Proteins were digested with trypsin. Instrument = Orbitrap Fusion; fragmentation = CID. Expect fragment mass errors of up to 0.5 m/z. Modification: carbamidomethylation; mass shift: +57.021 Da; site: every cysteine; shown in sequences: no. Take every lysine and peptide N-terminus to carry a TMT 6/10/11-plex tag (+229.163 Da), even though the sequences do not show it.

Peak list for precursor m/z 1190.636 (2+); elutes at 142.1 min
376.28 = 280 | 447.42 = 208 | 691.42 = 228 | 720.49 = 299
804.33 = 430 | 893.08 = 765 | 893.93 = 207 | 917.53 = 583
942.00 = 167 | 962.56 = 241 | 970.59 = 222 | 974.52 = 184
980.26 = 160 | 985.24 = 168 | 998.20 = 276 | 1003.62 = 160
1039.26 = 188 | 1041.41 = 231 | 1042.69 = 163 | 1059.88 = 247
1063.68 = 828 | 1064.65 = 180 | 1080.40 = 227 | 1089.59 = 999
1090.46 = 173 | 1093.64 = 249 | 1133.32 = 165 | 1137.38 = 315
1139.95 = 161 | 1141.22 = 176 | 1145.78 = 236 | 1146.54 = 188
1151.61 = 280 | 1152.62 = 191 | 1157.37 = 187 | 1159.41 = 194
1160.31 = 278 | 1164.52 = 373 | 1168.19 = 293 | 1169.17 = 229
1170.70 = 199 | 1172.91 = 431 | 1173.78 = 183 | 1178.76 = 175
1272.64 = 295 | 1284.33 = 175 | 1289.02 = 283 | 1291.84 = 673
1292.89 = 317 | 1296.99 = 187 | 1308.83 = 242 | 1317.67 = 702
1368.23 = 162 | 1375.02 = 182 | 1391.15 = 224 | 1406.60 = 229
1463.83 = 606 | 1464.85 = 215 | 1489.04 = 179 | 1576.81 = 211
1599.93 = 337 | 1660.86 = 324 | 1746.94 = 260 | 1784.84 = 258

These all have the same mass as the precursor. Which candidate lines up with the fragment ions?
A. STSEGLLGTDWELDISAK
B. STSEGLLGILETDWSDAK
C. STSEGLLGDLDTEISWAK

(C)

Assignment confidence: 0.99
Ion assignments: 376.28 [y1]; 447.42 [y2]; 720.49 [y4]; 962.56 [y6]; 1063.68 [y7]; 1178.76 [y8]; 1291.84 [y9]; 1406.60 [y10]; 1463.83 [y11]; 1576.81 [y12]; 1746.94 [y14]; 691.42 [b5]; 804.33 [b6]; 917.53 [b7]; 974.52 [b8]; 1089.59 [b9]; 1317.67 [b11]; 1660.86 [b14]; 1064.65 [y7+i]; 1090.46 [b9+i]; 1292.89 [y9+i]; 1464.85 [y11+i]